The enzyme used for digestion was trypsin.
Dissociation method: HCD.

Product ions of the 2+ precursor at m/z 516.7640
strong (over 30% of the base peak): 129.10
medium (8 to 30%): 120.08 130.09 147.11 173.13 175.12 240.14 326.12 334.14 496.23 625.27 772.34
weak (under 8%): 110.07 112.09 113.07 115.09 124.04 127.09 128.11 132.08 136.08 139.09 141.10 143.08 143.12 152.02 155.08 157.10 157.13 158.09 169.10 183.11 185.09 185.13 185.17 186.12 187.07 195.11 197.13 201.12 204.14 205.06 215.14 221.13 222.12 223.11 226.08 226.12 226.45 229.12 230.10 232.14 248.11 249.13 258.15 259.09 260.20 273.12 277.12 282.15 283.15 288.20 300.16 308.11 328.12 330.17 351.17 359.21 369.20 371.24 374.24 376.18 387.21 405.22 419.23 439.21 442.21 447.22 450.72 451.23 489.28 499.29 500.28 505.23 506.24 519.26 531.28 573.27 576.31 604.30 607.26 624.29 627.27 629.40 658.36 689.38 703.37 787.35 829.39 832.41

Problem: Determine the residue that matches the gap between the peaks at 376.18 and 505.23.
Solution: With a residue mass of 129.04, glutamate (E) matches the gap of 129.05.

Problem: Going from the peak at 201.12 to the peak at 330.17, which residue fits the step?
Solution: Difference 129.05, in line with glutamate (E) (residue mass 129.04).

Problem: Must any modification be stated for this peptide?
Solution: No, none to report.

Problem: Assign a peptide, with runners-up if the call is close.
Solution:
1. SIEVVEGDGK: 0.99

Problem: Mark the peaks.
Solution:
129.10  y1-18
130.09  y1-17
147.11  y1
173.13  a2
183.11  b2-18
186.12  y2-18
201.12  b2
204.14  y2
330.17  b3
376.18  y4
505.23  y5
604.30  y6
703.37  y7
829.39  b8
832.41  y8

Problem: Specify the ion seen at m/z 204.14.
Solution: m/z 204.14 is assigned as y2, that is, the last 2 residues (GK), charge 1+.